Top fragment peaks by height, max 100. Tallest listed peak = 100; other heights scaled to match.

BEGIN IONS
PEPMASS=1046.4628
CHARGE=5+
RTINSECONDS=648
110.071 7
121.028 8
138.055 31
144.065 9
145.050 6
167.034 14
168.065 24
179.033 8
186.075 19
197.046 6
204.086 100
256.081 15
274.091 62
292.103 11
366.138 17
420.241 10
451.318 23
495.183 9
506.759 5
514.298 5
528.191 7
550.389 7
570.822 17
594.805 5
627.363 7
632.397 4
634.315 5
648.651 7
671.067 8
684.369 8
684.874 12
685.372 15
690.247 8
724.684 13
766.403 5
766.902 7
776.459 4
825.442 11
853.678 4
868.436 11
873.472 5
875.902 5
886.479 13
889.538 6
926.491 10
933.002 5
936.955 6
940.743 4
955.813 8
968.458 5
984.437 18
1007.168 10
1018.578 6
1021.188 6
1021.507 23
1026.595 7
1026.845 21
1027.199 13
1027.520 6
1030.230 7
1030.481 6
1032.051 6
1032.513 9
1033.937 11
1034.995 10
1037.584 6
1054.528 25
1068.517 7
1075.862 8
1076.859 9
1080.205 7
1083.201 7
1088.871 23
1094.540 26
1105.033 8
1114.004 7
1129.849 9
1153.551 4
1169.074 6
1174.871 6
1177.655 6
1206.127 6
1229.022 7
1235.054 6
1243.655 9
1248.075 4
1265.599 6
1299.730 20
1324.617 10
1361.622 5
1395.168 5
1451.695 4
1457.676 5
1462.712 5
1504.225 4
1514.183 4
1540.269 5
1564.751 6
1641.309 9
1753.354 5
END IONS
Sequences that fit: {"(tmtpro)-DGSIVIHNLDYSDNGTFTC(cam)DVK(tmtpro), glycosylated (about 2150 Da of glycan, composition uncertain)": "probable"}
Assignments: 110.071 is immonium H, 138.055 is ox HexNAc fragment, 144.065 is ox HexNAc fragment, 168.065 is ox HexNAc-2H2O, 186.075 is ox HexNAc-H2O, 204.086 is ox HexNAc, 366.138 is ox HexHexNAc, 420.241 is b1, 451.318 is y1, 528.191 is ox Hex2HexNAc, 550.389 is y2, 570.822 is b8^2, 627.363 is b9^2, 684.874 is b10^2, 685.372 is b10^2 iso1, 766.403 is b11^2, 766.902 is b11^2 iso1, 776.459 is b5, 825.442 is y4, 889.538 is b6, 926.491 is y5, 1026.595 is b7, 1026.845 is Y0^3, 1068.517 is b17-17^2, 1094.540 is Y1^3, 1641.309 is Y1^2

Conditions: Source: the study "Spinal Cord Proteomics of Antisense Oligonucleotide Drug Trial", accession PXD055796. In terms of species, the sample is from Homo sapiens. Experimental condition: run type: fraction series; material: spinal cord tissue; extract: high-pH reversed-phase peptide fraction; fraction: 58. Proteolysis: trypsin. Note that the data were acquired on Orbitrap Astral with HCD fragmentation.